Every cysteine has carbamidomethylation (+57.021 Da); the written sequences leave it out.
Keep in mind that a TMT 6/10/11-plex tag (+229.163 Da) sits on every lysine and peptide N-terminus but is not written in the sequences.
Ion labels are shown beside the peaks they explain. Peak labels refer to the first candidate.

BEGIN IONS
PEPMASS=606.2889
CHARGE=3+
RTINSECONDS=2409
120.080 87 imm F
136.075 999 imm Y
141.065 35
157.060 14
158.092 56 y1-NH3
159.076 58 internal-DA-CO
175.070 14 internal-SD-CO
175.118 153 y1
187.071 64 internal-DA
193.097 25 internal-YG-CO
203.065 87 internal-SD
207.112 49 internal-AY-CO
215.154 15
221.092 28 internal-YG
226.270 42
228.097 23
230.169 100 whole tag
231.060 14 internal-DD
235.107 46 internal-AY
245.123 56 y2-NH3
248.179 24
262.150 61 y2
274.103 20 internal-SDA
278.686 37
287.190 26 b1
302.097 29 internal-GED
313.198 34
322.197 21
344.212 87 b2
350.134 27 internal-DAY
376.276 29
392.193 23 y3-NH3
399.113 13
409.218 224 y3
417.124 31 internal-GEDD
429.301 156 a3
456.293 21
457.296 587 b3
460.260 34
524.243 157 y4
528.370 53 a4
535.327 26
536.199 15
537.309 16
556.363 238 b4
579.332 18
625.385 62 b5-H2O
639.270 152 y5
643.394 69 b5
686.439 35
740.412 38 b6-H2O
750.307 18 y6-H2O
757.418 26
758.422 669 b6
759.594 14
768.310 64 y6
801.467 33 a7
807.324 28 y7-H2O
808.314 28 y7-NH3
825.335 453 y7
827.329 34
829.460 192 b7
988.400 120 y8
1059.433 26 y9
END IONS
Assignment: GGLVSDAYGEDDFSR
Estimated confidence: almost certain
Could also be: none in contention
Mods: only the fixed ones
Elemental formula: C75[13C]4H118N19[15N]O29
Error: -1.6 ppm
Share of listed intensity explained: 91%
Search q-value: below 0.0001
Source protein: SAP30-binding protein (SAP30BP, Q9UHR5)
Residues: 39-53
Observed mass: 1815.845 Da

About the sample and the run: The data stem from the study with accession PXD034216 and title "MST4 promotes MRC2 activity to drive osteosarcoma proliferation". Sample from Homo sapiens. Sample details: strain: SaOS-2; material: osteosarcoma cells; tmt mix: MST4 overexpression and empty vector control, three replicates each. The protease used was trypsin. The spectra come from Orbitrap Fusion, and fragmentation was by HCD.